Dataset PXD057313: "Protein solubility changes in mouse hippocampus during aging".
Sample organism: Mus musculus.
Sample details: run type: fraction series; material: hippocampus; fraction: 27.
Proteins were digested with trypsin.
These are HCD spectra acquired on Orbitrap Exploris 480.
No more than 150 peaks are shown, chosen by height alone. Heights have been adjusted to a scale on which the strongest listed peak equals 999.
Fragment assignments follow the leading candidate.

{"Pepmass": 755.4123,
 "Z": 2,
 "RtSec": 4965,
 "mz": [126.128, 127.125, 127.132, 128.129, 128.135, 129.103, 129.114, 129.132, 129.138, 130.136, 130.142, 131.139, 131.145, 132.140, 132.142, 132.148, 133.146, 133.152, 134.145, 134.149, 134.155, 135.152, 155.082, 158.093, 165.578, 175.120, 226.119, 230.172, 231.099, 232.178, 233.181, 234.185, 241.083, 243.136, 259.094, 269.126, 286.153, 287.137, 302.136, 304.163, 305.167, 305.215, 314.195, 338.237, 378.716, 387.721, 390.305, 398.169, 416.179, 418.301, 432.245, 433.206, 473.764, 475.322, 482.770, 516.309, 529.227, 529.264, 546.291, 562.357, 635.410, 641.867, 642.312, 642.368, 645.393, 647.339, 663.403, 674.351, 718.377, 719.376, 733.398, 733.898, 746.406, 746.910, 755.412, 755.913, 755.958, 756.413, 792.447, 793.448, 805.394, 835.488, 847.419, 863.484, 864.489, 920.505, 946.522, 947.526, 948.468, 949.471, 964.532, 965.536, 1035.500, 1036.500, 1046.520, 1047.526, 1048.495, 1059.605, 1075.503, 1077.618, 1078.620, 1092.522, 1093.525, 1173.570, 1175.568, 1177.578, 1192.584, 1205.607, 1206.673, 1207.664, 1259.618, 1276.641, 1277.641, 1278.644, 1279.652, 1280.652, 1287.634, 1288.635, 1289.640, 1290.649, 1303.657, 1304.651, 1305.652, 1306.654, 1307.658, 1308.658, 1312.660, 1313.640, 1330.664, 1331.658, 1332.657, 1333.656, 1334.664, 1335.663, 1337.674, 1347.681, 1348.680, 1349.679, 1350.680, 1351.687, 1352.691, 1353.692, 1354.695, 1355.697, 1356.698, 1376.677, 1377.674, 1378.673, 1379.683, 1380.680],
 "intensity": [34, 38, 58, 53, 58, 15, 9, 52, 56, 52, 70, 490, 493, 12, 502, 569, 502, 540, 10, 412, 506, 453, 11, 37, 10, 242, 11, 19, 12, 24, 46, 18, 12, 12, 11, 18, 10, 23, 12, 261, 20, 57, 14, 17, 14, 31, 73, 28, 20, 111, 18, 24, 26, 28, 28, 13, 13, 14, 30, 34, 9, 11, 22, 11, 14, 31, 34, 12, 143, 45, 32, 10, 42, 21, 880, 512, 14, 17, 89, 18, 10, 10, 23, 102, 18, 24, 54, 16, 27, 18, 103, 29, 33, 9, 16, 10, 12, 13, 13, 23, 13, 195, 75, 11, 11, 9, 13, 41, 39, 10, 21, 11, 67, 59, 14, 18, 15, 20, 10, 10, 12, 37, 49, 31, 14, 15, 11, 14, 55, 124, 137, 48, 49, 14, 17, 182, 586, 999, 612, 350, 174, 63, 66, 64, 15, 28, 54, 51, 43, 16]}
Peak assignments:
| m/z | ion |
|---|---|
| 126.128 | reporter ion |
| 127.125 | reporter ion |
| 127.132 | reporter ion |
| 128.129 | reporter ion |
| 128.135 | reporter ion |
| 129.114 | immonium R |
| 129.132 | reporter ion |
| 129.138 | reporter ion |
| 130.136 | reporter ion |
| 130.142 | reporter ion |
| 131.139 | reporter ion |
| 131.145 | reporter ion |
| 132.140 | reporter ion |
| 132.142 | reporter ion |
| 132.148 | reporter ion |
| 133.146 | reporter ion |
| 133.152 | reporter ion |
| 134.145 | reporter ion |
| 134.149 | reporter ion |
| 134.155 | reporter ion |
| 135.152 | reporter ion |
| 158.093 | y1-NH3 |
| 175.120 | y1 |
| 286.153 | y2-H2O |
| 287.137 | y2-NH3 |
| 302.136 | internal TEA |
| 304.163 | y2 |
| 305.167 | y2 M+1 |
| 305.215 | intact tag |
| 390.305 | a1 |
| 416.179 | y3-NH3 |
| 418.301 | b1 |
| 433.206 | y3 |
| 475.322 | b2 |
| 529.264 | y4-NH3 |
| 546.291 | y4 |
| 562.357 | b3 |
| 635.410 | a4 |
| 645.393 | b4-H2O |
| 647.339 | y5 |
| 663.403 | b4 |
| 718.377 | y6 |
| 719.376 | y6 M+1 |
| 746.406 | p-H2O(2+) |
| 746.910 | p-H2O(2+) M+1 |
| 755.412 | p(2+) |
| 755.913 | p(2+) M+1 |
| 756.413 | p(2+) M+2 |
| 792.447 | b5 |
| 793.448 | b5 M+1 |
| 835.488 | a6 |
| 847.419 | y7 |
| 863.484 | b6 |
| 864.489 | b6 M+1 |
| 946.522 | b7-H2O |
| 947.526 | b7-H2O M+1 |
| 948.468 | y8 |
| 949.471 | y8 M+1 |
| 964.532 | b7 |
| 965.536 | b7 M+1 |
| 1035.500 | y9 |
| 1036.500 | y9 M+1 |
| 1059.605 | b8-H2O |
| 1075.503 | y10-NH3 |
| 1077.618 | b8 |
| 1078.620 | b8 M+1 |
| 1092.522 | y10 |
| 1093.525 | y10 M+1 |
Matches:
1. (tmtpro)-LGSTEATIEER (99%)
PTMs: a TMTpro tag on the N-terminus
Molecular formula: C57[13C]7H109N15[15N]2O24
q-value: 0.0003
Protein: WD repeat-containing protein 43 (Wdr43, Q6ZQL4)
Location: 430-440